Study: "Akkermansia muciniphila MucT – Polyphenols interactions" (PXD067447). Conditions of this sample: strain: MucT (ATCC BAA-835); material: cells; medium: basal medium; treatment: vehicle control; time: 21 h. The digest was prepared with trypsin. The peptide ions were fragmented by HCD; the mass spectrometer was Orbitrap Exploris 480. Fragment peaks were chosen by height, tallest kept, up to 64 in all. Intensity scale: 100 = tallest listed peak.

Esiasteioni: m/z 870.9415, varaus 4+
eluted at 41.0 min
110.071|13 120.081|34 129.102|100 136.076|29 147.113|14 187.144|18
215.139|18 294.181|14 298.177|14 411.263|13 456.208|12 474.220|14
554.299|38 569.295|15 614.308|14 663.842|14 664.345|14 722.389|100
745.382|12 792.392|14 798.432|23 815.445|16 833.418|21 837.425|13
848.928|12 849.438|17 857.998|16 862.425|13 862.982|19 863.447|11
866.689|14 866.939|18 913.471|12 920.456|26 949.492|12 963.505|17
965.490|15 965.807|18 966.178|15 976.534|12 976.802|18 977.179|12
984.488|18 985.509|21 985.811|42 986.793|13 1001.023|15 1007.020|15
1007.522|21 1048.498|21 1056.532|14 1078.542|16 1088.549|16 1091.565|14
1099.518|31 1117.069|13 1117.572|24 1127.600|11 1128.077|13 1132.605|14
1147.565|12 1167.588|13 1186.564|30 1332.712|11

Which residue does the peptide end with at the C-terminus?
Lysine [K].

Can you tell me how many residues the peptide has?
32 residues in total.

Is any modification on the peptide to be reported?
No modification to report.

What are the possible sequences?
SGIDTIKSMDVTGYSTKIAGEVKDFDPAPYFK - 0.99

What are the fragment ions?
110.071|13 [unknown] 120.081|34 [F immonium] 129.102|100 [y1-H2O+] 136.076|29 [Y immonium] 147.113|14 [y1+] 187.144|18 [int TI-CO]
215.139|18 [int TI] 294.181|14 [y2+] 298.177|14 [unknown] 411.263|13 [unknown] 456.208|12 [b5-H2O+] 474.220|14 [b5+]
554.299|38 [y4+] 569.295|15 [b6-H2O+] 614.308|14 [y10++] 663.842|14 [y11++] 664.345|14 [y11++ 13C] 722.389|100 [y6+]
745.382|12 [unknown] 792.392|14 [y14++] 798.432|23 [unknown] 815.445|16 [unknown] 833.418|21 [unknown] 837.425|13 [y7+]
848.928|12 [y15++] 849.438|17 [unknown] 857.998|16 [unknown] 862.425|13 [unknown] 862.982|19 [unknown] 863.447|11 [unknown]
866.689|14 [parent-NH3++++] 866.939|18 [parent-NH3++++ 13C] 913.471|12 [unknown] 920.456|26 [b26+++] 949.492|12 [b18++] 963.505|17 [y17++]
965.490|15 [y26+++] 965.807|18 [unknown] 966.178|15 [unknown] 976.534|12 [unknown] 976.802|18 [unknown] 977.179|12 [unknown]
984.488|18 [y8+] 985.509|21 [unknown] 985.811|42 [unknown] 986.793|13 [unknown] 1001.023|15 [unknown] 1007.020|15 [y18++]
1007.522|21 [y18++ 13C] 1048.498|21 [b10+] 1056.532|14 [unknown] 1078.542|16 [unknown] 1088.549|16 [y19++] 1091.565|14 [unknown]
1099.518|31 [y9+] 1117.069|13 [y20++] 1117.572|24 [y20++ 13C] 1127.600|11 [unknown] 1128.077|13 [unknown] 1132.605|14 [unknown]
1147.565|12 [b11+] 1167.588|13 [y21++] 1186.564|30 [unknown] 1332.712|11 [unknown]

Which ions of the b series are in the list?
b5, b10, b11, b18 and b26.

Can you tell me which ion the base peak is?
The m/z 722.389 peak is y6+, meaning the last 6 residues (PAPYFK), charge 1+.

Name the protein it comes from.
3-oxoacyl-[acyl-carrier-protein] synthase 2 (Amuc_1327, B2UKM8), residues 33 to 64.

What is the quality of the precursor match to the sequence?
The m/z calculates to 870.9365, so the error is +5.7 ppm.